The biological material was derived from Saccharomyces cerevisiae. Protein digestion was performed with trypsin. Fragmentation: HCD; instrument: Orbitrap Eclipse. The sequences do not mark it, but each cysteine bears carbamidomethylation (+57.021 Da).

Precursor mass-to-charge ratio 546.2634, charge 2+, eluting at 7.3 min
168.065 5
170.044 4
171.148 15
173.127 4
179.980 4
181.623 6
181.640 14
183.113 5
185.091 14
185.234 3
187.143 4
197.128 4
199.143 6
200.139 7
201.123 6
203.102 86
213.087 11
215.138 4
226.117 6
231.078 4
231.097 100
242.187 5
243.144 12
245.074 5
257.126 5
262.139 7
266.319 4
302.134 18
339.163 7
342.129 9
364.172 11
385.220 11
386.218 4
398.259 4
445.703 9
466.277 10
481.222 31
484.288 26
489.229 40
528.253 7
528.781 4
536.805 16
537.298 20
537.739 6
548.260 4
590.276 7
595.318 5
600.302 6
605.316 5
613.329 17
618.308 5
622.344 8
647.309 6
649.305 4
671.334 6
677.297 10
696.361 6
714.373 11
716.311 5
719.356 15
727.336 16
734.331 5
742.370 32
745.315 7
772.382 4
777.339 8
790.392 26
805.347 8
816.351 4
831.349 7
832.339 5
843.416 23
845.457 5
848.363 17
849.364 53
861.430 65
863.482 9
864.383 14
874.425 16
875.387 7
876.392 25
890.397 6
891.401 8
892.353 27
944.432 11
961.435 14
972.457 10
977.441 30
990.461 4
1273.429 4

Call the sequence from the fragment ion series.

In neutral form, the 2+ precursor at m/z 546.2634 has a mass of 1090.512 Da.

y ladder (C-terminus first), start = water + proton (19.018):
y? 605.316: +586.298 = a gap, not read here
y? 719.356: +114.040 = N
y? 790.392: +71.036 = A
y? 861.430: +71.038 = A
y? 990.461: +129.031 = E
Delta mass, final y ion to intact peptide (MH+): 101.06 = T

b fragments, read from the N-terminus, starting with one proton (1.007):
b2 231.097: +230.090 = maybe E + T, or M + V; order not shown
b3 302.134: +71.037 = A
b? 714.373: +412.239 = a gap, not read here
b? 843.416: +129.043 = E
b? 972.457: +129.041 = E
Last b ion to MH+ minus water: 101.05 = T

The complement of y 605.316 lies 227.16 from b 714.373: maybe K + V; order not shown

Partial sequence: TEAAN[gap 227.16]EET.

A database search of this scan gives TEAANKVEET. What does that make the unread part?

227.16 Da is KV, whose residues add up to 227.163.
Calculated mass 1090.514 Da; observed 1090.512 Da.

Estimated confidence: 0.99
Fragment ions: 203.102 = a2 | 213.087 = b2-H2O | 231.097 = b2 | 257.126 = internal AAN | 302.134 = b3 | 385.220 = internal AANK | 605.316 = y5 | 696.361 = b7-H2O | 714.373 = b7 | 719.356 = y6 | 772.382 = y7-H2O | 790.392 = y7 | 843.416 = b8 | 861.430 = y8 | 972.457 = b9 | 990.461 = y9